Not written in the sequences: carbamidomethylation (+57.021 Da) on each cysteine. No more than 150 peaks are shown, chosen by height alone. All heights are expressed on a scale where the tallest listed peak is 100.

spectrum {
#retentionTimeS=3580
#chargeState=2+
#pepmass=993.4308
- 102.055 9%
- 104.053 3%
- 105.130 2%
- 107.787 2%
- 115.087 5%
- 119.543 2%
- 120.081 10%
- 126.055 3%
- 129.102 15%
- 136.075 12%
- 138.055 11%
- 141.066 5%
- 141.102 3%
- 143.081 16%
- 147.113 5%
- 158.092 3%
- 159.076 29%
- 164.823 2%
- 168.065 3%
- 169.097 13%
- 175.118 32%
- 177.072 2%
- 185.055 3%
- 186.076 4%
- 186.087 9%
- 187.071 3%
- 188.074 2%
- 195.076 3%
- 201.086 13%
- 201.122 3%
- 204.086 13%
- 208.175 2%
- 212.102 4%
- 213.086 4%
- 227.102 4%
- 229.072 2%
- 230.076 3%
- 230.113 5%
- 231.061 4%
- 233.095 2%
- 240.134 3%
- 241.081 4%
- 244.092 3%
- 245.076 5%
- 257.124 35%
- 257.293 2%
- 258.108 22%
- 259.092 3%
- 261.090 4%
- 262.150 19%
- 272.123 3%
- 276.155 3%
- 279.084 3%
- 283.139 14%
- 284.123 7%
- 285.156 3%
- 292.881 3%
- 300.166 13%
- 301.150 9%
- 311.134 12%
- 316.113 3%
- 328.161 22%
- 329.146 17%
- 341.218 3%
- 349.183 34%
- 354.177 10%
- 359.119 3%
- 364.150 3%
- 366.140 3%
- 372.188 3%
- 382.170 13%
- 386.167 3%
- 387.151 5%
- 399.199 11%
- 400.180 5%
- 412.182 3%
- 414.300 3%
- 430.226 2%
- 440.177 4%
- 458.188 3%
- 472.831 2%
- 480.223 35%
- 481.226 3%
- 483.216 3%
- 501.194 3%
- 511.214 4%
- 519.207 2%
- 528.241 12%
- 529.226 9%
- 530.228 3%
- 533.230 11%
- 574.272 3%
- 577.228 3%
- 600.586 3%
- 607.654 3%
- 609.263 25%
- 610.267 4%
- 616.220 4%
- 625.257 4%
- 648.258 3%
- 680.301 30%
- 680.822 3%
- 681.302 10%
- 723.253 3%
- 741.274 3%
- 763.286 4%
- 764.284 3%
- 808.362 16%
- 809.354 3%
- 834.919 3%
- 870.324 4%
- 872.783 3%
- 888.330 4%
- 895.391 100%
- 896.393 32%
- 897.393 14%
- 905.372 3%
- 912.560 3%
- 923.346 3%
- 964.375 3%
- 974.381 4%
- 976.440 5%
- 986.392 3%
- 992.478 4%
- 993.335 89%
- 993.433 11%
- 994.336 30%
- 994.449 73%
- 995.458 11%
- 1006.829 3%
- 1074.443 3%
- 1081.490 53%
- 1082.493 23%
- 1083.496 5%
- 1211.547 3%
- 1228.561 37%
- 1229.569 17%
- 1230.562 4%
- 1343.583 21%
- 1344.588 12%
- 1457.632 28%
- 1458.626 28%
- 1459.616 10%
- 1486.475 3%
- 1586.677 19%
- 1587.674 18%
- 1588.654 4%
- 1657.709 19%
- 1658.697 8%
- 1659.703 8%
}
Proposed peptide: AAN[+0.9840]AAENDFSVSQAEMSSR - 0.99
Modified residues: deamidation on N3; Formula: C79H124N24O34S; Calculated mass: 1984.8432 Da; Precursor error: +1.9 ppm; From protein: ATP-binding cassette sub-family F member 1 (ABCF1, Q8NE71); Neutral mass: 1984.847 Da; Stretches of unproven order: S10-V11
Explained peaks: immonium E (102.055) | immonium M (104.053) | a2 (115.087) | immonium F (120.081) | b2 (143.081) | y1-17 (158.092) | internal AN[+0.9840]-28 (159.076) | y1 (175.118) | internal AN[+0.9840] (187.071) | internal AE (201.086) | internal ND (230.076) | a3 (230.113) | internal EM-28 (233.095) | b3-17 (241.081) | internal EN (244.092) | b3 (258.108) | internal EM (261.090) | y2 (262.150) | internal AAE (272.123) | a4 (301.150) | b4-18 (311.134) | b4 (329.146) | y3 (349.183) | internal END (359.119) | a5 (372.188) | b5-18 (382.170) | internal AAEN (386.167) | internal N[+0.9840]AAE (387.151) | b5 (400.180) | y4 (480.223) | y4 13C (481.226) | b6-18 (511.214) | b6 (529.226) | b6 13C (530.228) | y5 (609.263) | y5 13C (610.267) | b7-18 (625.257) | y6 (680.301) | y6 13C (681.302) | b8-17 (741.274) | y7 (808.362) | b9-17 (888.330) | y8 (895.391) | y8 13C (896.393) | y8 13C2 (897.393) | b10-18 (974.381) | precursor^2 (993.433) | b11-17 (1074.443) | y10 (1081.490) | y10 13C (1082.493) | y10 13C2 (1083.496) | y11 (1228.561) | y11 13C (1229.569) | y12 (1343.583) | y12 13C (1344.588) | y13 (1457.632) | y13 13C (1458.626) | y14 (1586.677) | y14 13C (1587.674) | y15 (1657.709)

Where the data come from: The sample under study is from Homo sapiens. Conditions of this sample: method: strong cation exchange fractionation; extract: strong cation exchange peptide fraction; fraction: SCX fraction 2. Protease: trypsin. Dissociation method: HCD.